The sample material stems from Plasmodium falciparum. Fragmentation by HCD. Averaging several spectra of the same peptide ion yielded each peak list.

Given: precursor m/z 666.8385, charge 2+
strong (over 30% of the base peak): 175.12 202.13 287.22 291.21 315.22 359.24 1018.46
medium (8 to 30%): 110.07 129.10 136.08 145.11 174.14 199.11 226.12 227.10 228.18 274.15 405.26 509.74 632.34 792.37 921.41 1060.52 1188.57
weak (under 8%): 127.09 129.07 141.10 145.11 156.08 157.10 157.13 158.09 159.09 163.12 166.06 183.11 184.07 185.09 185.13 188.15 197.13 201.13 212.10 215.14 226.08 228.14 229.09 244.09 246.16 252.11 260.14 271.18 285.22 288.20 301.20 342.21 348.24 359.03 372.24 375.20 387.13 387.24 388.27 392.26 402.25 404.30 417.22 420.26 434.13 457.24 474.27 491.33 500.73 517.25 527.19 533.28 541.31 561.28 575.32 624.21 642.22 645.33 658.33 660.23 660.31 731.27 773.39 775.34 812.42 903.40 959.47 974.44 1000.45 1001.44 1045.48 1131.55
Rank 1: (itraq4)-GIPEC(cam)GTDALR
Confidence: secure
Modified residues: an iTRAQ 4-plex tag on the N-terminus and carbamidomethylation on C5 | Stretches of unproven order: none
Assignments: 145.11 = whole tag; 157.13 = internal AL-CO; 158.09 = y1-NH3; 174.14 = a1; 175.12 = y1; 185.13 = internal AL; 199.11 = internal PE-CO; 202.13 = b1; 227.10 = internal PE; 271.18 = y2-NH3; 287.22 = a2; 288.20 = y2; 315.22 = b2; 342.21 = y3-NH3; 359.24 = y3; 387.13 = internal PEC(cam); 434.13 = internal C(cam)GTD; 457.24 = y4-NH3; 474.27 = y4; 500.73 = y9-H2O²⁺; 509.74 = y9²⁺; 541.31 = b4; 575.32 = y5; 632.34 = y6; 658.33 = precursor-NH3²⁺; 660.23 = internal PEC(cam)GTD; 775.34 = y7-NH3; 792.37 = y7; 903.40 = y8-H2O; 921.41 = y8; 974.44 = b8; 1000.45 = y9-H2O; 1001.44 = y9-NH3; 1018.46 = y9; 1045.48 = b9; 1131.55 = y10